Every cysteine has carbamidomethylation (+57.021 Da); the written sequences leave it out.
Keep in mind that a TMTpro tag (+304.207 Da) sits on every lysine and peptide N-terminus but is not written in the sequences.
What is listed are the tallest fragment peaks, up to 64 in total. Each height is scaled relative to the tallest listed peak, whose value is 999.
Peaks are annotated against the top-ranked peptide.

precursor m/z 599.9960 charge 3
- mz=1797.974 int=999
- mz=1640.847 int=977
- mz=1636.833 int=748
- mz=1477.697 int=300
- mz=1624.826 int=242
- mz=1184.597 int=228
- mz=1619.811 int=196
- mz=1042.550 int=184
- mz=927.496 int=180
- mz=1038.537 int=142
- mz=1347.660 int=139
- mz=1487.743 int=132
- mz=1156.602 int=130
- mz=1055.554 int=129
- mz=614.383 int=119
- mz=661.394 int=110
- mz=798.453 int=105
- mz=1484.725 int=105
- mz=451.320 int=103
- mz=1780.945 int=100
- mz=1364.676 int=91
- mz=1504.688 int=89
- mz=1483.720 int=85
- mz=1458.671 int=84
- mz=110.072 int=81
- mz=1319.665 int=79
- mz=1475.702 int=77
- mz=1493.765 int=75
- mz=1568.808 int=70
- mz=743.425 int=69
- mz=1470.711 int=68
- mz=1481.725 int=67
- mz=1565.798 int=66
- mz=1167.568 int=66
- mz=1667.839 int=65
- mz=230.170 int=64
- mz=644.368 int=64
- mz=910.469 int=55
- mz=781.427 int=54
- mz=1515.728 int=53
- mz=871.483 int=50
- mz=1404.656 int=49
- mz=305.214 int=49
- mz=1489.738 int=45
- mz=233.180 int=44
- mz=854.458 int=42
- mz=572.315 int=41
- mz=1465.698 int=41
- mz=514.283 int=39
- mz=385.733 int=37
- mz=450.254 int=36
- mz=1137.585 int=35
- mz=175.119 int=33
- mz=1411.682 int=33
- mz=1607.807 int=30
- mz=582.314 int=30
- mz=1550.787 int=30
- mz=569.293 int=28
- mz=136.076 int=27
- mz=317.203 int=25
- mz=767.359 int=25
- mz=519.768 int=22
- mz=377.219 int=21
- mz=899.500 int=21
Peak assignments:
immonium H	110.07
immonium Y	136.08
cleaved tag	305.21
y1	451.32
b6-NH3++	519.77
y6++	569.29
y2	614.38
b3-NH3	644.37
b3	661.39
y3	743.43
b4-NH3	781.43
b4	798.45
y4-NH3	854.46
y4	871.48
a5	899.50
b5-NH3	910.47
b5	927.50
b6-NH3	1038.54
b6	1055.55
y6	1137.59
a7	1156.60
b7-NH3	1167.57
b7	1184.60
y8-H2O	1319.67
b8	1347.66
p	1797.97
Proposed peptides:
  RAEHEQEYK [high]
Share of listed intensity explained: 41%
Organism: Python bivittatus
Observed mass: 1796.966 Da

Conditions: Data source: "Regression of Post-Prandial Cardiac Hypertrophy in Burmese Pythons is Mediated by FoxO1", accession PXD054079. organism=Python bivittatus. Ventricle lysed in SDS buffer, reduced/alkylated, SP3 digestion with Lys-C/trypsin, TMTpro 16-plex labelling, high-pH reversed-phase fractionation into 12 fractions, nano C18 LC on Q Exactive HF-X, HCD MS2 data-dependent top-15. Sample conditions: material: heart ventricle tissue; mixed: pooled feeding timepoints (TMT multiplex). Protease: trypsin. Instrument for these spectra: Q Exactive HF-X. Fragment peaks have been charge-reduced to 1+ wherever their charge could be determined.